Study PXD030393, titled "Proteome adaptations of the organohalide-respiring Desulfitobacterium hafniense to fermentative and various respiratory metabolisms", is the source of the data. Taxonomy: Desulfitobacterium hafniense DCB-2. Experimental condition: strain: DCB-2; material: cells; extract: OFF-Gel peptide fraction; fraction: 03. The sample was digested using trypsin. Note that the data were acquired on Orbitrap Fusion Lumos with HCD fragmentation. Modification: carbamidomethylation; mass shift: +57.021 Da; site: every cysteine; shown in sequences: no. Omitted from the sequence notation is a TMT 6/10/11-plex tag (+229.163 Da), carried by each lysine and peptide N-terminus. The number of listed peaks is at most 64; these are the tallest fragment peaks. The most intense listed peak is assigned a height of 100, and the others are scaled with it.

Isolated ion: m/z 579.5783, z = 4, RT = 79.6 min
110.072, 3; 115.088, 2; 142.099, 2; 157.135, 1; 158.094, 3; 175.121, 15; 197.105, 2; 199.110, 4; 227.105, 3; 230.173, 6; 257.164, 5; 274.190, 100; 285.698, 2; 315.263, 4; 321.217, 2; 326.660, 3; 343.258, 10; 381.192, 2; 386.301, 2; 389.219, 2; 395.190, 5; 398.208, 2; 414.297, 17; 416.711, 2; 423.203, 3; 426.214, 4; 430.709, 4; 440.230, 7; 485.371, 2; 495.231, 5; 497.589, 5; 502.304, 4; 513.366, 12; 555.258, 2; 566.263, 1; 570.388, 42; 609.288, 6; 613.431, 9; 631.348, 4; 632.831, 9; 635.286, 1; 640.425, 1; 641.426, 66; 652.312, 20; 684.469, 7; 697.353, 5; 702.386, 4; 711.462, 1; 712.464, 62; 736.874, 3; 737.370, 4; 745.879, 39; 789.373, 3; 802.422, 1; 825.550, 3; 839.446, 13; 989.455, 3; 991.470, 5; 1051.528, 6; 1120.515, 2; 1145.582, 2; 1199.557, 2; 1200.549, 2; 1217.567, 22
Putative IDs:
* IAVGAAIPEGRPDHAEIDVR (confidence 0.99)
Modifications: only the fixed ones
Molecular formula: C98[13C]4H168N29[15N]O31
Monoisotopic mass: 2314.2596 Da
Precursor mass error: +10.6 ppm
Bond coverage: 17 of 19
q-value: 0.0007
Protein match: Cell shape-determining protein MreB (mreB, B8FZ06)
Protein positions: 209-228
Neutral mass: 2314.284 Da
Residues whose order the peaks leave open: G10-R11, P12-D13
What each peak is: [(110.072, "imm H"), (158.094, "y1-17"), (175.121, "y1"), (199.110, "internal PE-28"), (227.105, "internal PE"), (230.173, "whole tag"), (257.164, "y2-17"), (274.190, "y2"), (315.263, "a1"), (343.258, "b1"), (386.301, "a2"), (389.219, "y3"), (414.297, "b2"), (426.214, "internal GRPD"), (440.230, "internal PEGR"), (485.371, "a3"), (497.589, "y13^3+"), (502.304, "y4"), (513.366, "b3"), (570.388, "b4"), (613.431, "a5"), (631.348, "y5"), (632.831, "y11^2+"), (641.426, "b5"), (652.312, "internal PEGRPD"), (684.469, "a6"), (697.353, "y12^2+"), (702.386, "y6"), (712.464, "b6"), (736.874, "y13-18^2+"), (737.370, "y13-17^2+"), (745.879, "y13^2+"), (802.422, "y14^2+"), (825.550, "b7"), (839.446, "y7"), (1051.528, "y9")]